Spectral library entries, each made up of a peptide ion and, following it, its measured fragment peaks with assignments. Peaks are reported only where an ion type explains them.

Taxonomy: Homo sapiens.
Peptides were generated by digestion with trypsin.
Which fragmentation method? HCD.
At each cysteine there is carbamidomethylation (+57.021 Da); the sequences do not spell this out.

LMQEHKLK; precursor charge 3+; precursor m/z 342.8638
110.0717 2 imm H
129.1027 11 y1-18
130.0866 3 y1-17
147.1132 5 y1
217.1374 16 a2
245.1324 3 b2
260.1068 5 internal MQ
260.1973 4 y2
263.1797 3 y4^2
336.8610 2 p-18^3
382.7249 21 y6-18^2
383.2186 25 y6-17^2
388.2919 3 y3
389.1478 2 internal MQE
391.7304 17 y6^2
448.2453 14 y7-18^2
457.2507 100 y7^2
525.3509 5 y4
526.2068 2 internal MQEH
636.3806 2 y5-18
654.3933 8 y5
767.3854 4 b6
782.4500 3 y6
Match probability: 99%

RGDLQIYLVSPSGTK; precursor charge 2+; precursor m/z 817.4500
129.1028 19 y1-18
130.0868 8 y1-17
136.0762 9 imm Y
147.1135 17 y1
185.0927 8 internal SP
248.1610 18 y2
305.1831 26 y3
329.1574 32 b3
343.1617 9 internal PSGT
392.2140 9 y4
423.7290 12 b7^2
471.2579 16 y5-18
480.2682 8 b8^2
489.2687 100 y5
558.2898 12 y6-18
570.3026 12 b5
576.3004 76 y6
655.3892 9 a6
675.3681 20 y7
683.3859 24 b6
788.4555 14 y8
808.4463 49 p-18^2
808.9435 66 p-17^2
846.4496 32 b7
931.5349 11 a8
951.5159 14 y9
959.5356 43 b8
1030.6099 32 a9
1058.6034 79 b9
1117.6448 16 a10
1127.6248 15 b10-18
1145.6361 89 b10
1305.7509 14 y12
1329.7155 14 b12
1386.7395 13 b13
1487.7843 15 b14
Match probability: 99%